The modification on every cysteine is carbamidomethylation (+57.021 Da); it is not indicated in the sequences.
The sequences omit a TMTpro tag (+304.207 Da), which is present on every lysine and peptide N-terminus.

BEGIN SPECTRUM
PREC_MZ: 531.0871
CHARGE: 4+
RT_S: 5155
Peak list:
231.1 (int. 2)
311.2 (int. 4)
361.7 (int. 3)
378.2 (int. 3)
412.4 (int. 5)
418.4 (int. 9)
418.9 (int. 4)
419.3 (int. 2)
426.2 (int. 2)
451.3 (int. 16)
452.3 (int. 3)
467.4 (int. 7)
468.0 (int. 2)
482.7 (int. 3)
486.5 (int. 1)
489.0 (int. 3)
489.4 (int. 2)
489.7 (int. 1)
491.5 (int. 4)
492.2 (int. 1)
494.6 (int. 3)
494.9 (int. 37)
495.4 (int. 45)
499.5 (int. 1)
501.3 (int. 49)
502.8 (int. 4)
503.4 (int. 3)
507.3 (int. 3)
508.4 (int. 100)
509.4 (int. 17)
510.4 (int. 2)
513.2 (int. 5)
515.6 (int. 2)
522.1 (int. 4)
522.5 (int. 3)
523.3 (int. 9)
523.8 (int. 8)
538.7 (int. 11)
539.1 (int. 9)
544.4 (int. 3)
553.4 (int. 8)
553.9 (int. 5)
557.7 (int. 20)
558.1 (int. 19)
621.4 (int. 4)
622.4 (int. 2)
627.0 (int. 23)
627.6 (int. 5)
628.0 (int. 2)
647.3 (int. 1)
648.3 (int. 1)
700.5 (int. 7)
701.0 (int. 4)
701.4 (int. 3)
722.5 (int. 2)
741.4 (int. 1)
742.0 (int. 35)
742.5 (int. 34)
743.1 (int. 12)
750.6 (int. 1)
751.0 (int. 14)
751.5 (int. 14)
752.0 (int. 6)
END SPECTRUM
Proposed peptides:
* KVPATFFTLGK | 99%
Precursor mass error: +0.6 ppm; Share of listed intensity explained: 37%; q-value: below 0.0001
Labelled peaks: 451.3 y(1) | 508.4 y(2) | 621.4 y(3) | 553.4 b(5)++ | 627.0 b(6)++ | 700.5 b(7)++ | 751.0 b(8)++ | 742.0 b(8)-H2O++ | 452.3 y(1) iso1 | 509.4 y(2) iso1

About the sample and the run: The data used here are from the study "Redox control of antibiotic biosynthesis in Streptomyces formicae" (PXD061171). The origin of the sample is Streptomyces formicae. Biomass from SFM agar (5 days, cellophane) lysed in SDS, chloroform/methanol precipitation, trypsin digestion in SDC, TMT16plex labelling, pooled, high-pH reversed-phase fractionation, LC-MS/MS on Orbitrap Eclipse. Sample conditions: material: whole-cell biomass; medium: SFM agar; time: 5 days growth. Enzyme used for proteolysis: trypsin. MS instrument: Orbitrap Eclipse | fragmentation: CID. MS2 resolution: low (0.5 m/z tolerance).